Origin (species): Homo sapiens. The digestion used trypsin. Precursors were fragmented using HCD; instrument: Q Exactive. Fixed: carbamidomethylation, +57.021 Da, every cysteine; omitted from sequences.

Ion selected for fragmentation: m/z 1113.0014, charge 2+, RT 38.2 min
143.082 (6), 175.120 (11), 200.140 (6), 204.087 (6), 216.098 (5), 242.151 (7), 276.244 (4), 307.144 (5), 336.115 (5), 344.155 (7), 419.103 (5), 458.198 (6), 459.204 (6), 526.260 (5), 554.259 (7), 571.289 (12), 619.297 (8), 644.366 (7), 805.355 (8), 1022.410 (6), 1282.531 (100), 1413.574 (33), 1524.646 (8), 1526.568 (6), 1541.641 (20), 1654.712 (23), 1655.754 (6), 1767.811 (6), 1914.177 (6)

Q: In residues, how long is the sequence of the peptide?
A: The peptide has 19 residues.

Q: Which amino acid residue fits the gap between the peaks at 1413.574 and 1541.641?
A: With a residue mass of 128.059, glutamine (Q) matches the gap of 128.067.

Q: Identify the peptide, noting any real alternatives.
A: NTQNLLQMPYGCGEQNMAR
How sure: confident
Other candidates: none in contention

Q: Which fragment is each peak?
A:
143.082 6 unassigned
175.120 11 y1
200.140 6 unassigned
204.087 6 unassigned
216.098 5 b2
242.151 7 LQ internal
276.244 4 unassigned
307.144 5 unassigned
336.115 5 unassigned
344.155 7 b3
419.103 5 unassigned
458.198 6 b4
459.204 6 unassigned
526.260 5 unassigned
554.259 7 b5-NH3
571.289 12 b5
619.297 8 y5
644.366 7 unassigned
805.355 8 y7
1022.410 6 y9
1282.531 100 y11
1413.574 33 y12
1524.646 8 unassigned
1526.568 6 unassigned
1541.641 20 y13
1654.712 23 y14
1655.754 6 unassigned
1767.811 6 y15
1914.177 6 unassigned

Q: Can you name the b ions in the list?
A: b2, b3, b4 and b5.

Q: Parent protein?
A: Alpha-2-macroglobulin (A2M, Q7SIH1, Bos taurus), residues 998 to 1016.

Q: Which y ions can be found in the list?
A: y1, y5, y7, y9, y11, y12, y13, y14 and y15.